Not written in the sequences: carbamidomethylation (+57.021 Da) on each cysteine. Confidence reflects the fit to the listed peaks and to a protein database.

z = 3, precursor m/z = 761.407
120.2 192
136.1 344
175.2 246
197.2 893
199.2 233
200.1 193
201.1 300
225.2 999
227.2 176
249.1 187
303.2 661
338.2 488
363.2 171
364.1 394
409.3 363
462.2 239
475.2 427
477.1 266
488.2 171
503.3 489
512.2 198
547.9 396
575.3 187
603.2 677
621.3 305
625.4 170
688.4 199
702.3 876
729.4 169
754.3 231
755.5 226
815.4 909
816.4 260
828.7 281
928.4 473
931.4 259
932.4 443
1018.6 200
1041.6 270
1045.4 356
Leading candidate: [Delta:H(2)C(2)]-VVIATDEPTAAM[Oxidation]LLLVQGDQR
Certainty: strong
Mods: an acetaldehyde adduct on the N-terminus and oxidation on M12
Calculated mass: 2281.1988 Da
Share of listed intensity explained: 67%
Cleavages seen: 15 of 20
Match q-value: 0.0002
Organism: Salmonella phage
Fragment ions: 175.2: y1 | 303.2: y2 | 475.2: y4 | 603.2: y5 | 702.3: y6 | 815.4: y7 | 928.4: y8 | 1041.6: y9 | 225.2: b2 | 338.2: b3 | 409.3: b4 | 625.4: b6 | 754.3: b7 | 512.2: b10^2 | 547.9: b11^2 | 621.3: b12^2 | 503.3: b10-18^2 | 1045.4: b20-18^2 | 197.2: a2 | 816.4: y7 13C

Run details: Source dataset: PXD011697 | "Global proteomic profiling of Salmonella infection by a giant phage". Species sampled: Salmonella phage SPN3US. Protease: trypsin. These spectra were measured on Orbitrap Fusion Lumos. MS2 resolution: low (0.5 m/z tolerance).